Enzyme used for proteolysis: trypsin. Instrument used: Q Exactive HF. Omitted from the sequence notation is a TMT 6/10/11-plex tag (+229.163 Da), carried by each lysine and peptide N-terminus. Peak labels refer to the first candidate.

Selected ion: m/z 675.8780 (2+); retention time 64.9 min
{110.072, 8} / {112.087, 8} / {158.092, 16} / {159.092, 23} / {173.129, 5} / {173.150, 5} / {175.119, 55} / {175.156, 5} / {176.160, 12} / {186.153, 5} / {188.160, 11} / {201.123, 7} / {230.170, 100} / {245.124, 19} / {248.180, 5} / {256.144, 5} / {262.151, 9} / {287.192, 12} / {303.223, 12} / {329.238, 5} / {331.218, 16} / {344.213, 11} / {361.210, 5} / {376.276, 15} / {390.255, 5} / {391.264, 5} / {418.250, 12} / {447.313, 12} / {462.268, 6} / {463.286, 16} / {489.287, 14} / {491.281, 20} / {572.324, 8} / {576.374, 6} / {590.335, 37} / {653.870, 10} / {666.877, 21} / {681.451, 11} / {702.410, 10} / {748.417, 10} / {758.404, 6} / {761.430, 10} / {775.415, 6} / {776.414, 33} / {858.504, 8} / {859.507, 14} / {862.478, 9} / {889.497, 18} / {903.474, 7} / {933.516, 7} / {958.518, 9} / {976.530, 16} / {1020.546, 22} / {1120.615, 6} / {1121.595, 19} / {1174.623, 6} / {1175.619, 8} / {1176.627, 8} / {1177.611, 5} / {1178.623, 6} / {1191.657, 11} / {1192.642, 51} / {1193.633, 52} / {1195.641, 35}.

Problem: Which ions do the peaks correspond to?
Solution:
175.12  y1
262.15  y2
462.27  y4
761.43  y6
862.48  y7
933.52  y8
1020.55  y9
331.22  b1
418.25  b2
489.29  b3
590.34  b4
776.41  b5
889.50  b6
976.53  b7
158.09  y1-NH3
245.12  y2-NH3
572.32  b4-H2O
758.40  b5-H2O
958.52  b7-H2O
303.22  a1
390.26  a2
748.42  a5
666.88  p-H2O++
173.13  int. LS-CO
201.12  int. LS
112.09  imm(R-NH3)
159.09  imm(W)
230.17  whole tag

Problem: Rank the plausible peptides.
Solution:
* TSATWLSLSR	99%

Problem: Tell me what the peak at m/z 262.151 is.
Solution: The ion y2 accounts for m/z 262.151: the last 2 residues (SR), charge 1+.

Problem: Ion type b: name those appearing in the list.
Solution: b1, b2, b3, b4, b5, b6 and b7.

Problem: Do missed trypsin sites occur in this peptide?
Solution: Zero.